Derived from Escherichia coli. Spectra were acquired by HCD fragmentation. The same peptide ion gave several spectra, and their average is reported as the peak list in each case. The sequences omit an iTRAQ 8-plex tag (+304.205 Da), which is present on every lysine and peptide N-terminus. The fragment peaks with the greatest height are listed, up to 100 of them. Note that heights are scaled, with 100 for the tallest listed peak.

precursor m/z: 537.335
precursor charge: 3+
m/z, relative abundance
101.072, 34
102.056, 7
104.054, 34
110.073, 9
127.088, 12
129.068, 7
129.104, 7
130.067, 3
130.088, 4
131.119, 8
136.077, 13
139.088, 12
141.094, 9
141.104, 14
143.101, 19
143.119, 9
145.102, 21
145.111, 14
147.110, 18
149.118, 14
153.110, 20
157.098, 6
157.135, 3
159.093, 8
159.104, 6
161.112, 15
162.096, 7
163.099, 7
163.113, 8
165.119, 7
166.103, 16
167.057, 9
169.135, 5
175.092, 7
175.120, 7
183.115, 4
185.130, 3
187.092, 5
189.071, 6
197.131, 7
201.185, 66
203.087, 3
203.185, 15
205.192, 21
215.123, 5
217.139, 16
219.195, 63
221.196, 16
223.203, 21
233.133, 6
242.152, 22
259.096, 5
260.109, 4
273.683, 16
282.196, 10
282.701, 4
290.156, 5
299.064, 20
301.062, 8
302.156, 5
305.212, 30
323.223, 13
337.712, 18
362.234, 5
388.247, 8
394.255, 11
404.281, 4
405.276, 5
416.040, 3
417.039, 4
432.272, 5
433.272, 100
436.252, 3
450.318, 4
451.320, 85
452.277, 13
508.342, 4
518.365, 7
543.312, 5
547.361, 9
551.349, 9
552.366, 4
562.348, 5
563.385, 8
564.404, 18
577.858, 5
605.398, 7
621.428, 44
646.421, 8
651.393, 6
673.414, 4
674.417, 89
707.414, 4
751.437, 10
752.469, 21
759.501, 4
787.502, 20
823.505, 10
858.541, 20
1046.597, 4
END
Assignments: immonium Q at 101.07; immonium M at 104.05; AMG internal at 260.11; MGL internal at 302.16; whole tag at 305.21; a1 at 405.28; b1 at 433.27; y1 at 451.32; a2 at 518.37; y2 at 564.40; y3 at 621.43; a3 at 646.42; b3 at 674.42; y4 at 752.47; a4 at 759.50; b4 at 787.50; y5 at 823.51; b5 at 858.54; b7 at 1046.60
Sequences that fit:
#1 QLQIAMGLK [secure]
Modifications: only the fixed ones | Monoisotopic mass: 1608.9847 Da | Matched intensity: 39% | Protein match: Glycogen synthase (glgA, P0A6U8) | Organism: Escherichia coli | Order taken from the database: L2-Q3